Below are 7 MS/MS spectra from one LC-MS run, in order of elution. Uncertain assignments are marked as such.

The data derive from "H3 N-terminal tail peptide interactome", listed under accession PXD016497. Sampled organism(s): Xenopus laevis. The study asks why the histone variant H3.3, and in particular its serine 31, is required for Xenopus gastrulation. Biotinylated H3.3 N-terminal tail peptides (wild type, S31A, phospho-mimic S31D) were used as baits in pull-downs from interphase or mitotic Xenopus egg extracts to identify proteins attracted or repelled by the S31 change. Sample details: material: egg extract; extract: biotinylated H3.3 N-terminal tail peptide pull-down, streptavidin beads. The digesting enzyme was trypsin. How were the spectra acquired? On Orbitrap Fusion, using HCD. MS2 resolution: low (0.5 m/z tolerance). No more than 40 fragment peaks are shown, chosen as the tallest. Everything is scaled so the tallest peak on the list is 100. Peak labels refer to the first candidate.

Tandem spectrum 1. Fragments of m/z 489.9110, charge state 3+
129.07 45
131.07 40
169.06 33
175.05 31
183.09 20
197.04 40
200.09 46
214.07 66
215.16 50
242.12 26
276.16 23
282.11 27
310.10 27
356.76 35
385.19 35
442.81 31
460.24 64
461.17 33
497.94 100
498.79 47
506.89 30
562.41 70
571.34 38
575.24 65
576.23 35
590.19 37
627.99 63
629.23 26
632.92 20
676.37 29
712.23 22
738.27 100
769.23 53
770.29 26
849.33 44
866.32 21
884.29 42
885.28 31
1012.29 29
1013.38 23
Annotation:
175.05	y1 +R
276.16	y2 +T
460.24	y4 +AL
575.24	y5 +D
712.23	y6 +H
356.76	y6^2
769.23	y7 +G
385.19	y7^2
884.29	y8 +D
442.81	y8^2
1012.29	y9 +Q
506.89	y9^2
571.34	y10^2 +E
627.99	y11^2 +L
214.07	b2 +VN
866.32	y8-H2O
197.04	b2-NH3
310.10	b3-NH3
770.29	y7 M+1
885.28	y8 M+1
1013.38	y9 M+1
Candidate sequences:
- VNLEQDGHDALTR - 0.70
- VNIEQDGHDALTR - 0.25
I/L variants: identical fragment masses.

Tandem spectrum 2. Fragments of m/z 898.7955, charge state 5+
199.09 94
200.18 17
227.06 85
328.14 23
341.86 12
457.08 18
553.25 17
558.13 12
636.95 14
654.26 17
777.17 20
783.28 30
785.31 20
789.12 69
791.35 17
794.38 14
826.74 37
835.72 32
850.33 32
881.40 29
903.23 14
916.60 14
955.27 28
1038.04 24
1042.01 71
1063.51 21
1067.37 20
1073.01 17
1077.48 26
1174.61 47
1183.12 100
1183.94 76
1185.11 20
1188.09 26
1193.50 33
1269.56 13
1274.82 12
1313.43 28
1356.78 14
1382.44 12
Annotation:
553.25	y4
654.26	y5 +T
791.35	y6 +H
794.38	y13^2
881.40	y15^2 +SS
955.27	y16^2 +F
1183.12	y20^2
789.12	y20^3
1193.50	y31^3
1274.82	y33^3 +DE
227.06	b2 +LI
328.14	b3 +T
1063.51	b19^2
199.09	a2
Candidate sequences:
- LITPEDDETDEVRQSPATQPDEDFSSNHENSSQHTTYNR - 0.90
Calculated monoisotopic mass: 4488.9450 Da
Bond coverage: 11 of 38
Residues whose order the peaks leave open: P4-D6, D7-E8, T9-Q19, P20-D23, N27-Q33, T36-R39

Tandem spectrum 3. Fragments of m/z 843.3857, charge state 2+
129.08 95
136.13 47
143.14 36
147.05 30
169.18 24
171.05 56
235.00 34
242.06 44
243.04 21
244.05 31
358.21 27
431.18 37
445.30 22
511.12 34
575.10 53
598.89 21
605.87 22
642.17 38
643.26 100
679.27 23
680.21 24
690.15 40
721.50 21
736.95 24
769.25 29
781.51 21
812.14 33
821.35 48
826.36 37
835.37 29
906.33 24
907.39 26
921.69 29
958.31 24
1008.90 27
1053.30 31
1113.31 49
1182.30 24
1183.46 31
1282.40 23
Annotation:
147.05	y1 +K
906.33	y8
1053.30	y9 +F
1182.30	y10 +E
171.05	b2 +GI
242.06	b3 +A
129.08	y1-H2O
143.14	a2
136.13	imm. Y
Candidate sequences:
- GIAYVEFSNEDEANK - 0.90
Calculated monoisotopic mass: 1684.7580 Da
Bond coverage: 6 of 14
Residues whose order the peaks leave open: G1-I2, Y4-V5, S8-N14

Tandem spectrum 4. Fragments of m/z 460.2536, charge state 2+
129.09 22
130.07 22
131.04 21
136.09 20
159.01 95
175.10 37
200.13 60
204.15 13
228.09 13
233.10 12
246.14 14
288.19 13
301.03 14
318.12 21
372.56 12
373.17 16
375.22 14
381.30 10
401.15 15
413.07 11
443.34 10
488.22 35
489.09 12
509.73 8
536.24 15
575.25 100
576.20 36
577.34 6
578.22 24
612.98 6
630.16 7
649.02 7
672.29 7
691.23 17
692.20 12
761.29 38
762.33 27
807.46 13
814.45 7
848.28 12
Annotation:
175.10	y1 +R
288.19	y2 +L
401.15	y3 +L
488.22	y4 +S
575.25	y5 +S
761.29	y6 +W
381.30	y6^2
848.28	y7 +S
489.09	y4 M+1
576.20	y5 M+1
Candidate sequences:
- ASWSSLLR - 0.99
Calculated monoisotopic mass: 918.4923 Da
Bond coverage: 7 of 7
Residues whose order the peaks leave open: none

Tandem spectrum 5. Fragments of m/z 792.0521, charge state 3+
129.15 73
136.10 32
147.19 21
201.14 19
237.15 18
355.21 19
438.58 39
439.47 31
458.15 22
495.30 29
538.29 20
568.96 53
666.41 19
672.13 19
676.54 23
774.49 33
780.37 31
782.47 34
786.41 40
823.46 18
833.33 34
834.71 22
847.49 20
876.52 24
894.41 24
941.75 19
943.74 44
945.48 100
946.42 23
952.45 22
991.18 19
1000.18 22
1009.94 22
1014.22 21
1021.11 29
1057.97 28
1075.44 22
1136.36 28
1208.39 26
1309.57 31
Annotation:
147.19	y1 +K
833.33	y7
538.29	y9^2 +NQ
438.58	b7^2
495.30	b8^2 +L
1136.36	b9 +F
568.96	b9^2
943.74	b15^2
1000.18	b16^2 +L
129.15	y1-H2O
991.18	b16-H2O^2
876.52	b7 or y14-H2O^2
1075.44	y9 or y17^2
786.41	precursor-H2O^3
136.10	imm. Y
Candidate sequences:
- (-17.03)-QLQHDRDLFYNQSQELQTK - 0.90
Calculated monoisotopic mass: 2373.1349 Da
Bond coverage: 8 of 18
Residues whose order the peaks leave open: Q1-D7, N11-Q12, S13-E15, Q17-T18

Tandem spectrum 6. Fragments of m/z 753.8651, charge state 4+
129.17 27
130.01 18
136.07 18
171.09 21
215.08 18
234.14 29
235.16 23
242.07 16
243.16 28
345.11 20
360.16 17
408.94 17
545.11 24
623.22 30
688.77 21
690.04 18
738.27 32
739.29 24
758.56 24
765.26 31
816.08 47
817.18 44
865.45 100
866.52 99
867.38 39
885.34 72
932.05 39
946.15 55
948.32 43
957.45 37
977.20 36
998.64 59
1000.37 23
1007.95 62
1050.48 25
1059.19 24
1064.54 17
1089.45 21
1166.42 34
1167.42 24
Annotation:
234.14	y2 +SK
623.22	y5 +FLE
738.27	y6 +D
885.34	y7 +F
998.64	y8 +L
977.20	y18^2
690.04	y19^3 +L
408.94	b7^2
946.15	b8 +E
1059.19	b9 +L
865.45	b16^2
957.45	b18^2 +PS
1007.95	b19^2 +T
1064.54	b20^2 +L
345.11	y3-H2O
1089.45	y20-H2O^2
948.32	b18-H2O^2
Candidate sequences:
- TRAEEDDELTSARPSAPSTLFDFLESK - 0.90
Calculated monoisotopic mass: 3011.4360 Da
Bond coverage: 10 of 26
Residues whose order the peaks leave open: T1-D7, T10-A16, P17-S18, F23-E25, S26-K27

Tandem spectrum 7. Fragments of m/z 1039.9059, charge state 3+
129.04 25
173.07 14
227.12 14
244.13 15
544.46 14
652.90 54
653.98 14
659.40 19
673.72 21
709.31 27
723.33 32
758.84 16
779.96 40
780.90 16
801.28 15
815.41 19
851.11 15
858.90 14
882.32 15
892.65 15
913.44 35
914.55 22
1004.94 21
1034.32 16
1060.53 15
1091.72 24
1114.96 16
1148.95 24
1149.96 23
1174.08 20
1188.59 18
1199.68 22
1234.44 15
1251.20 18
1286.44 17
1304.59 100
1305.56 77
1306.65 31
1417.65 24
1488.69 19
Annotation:
1304.59	y11
652.90	y11^2
709.31	y12^2 +I
1488.69	y13 +A
913.44	b8
1188.59	b10 +FQ
659.40	b11^2 +E
723.33	b12^2 +Q
779.96	b13^2 +L
851.11	b15^2 +AA
129.04	y1-H2O
1148.95	b20-H2O^2
815.41	b14^2 or b21^3
1060.53	b9 or y9-H2O
1417.65	y12 or a12
914.55	b8 M+1
1305.56	y11 M+1
Candidate sequences:
- VISSRQEIFQEQLAAIPEFKELGPLFK - 0.90
Calculated monoisotopic mass: 3116.6910 Da
Bond coverage: 8 of 26
Residues whose order the peaks leave open: V1-I8, F9-Q10, P17-K27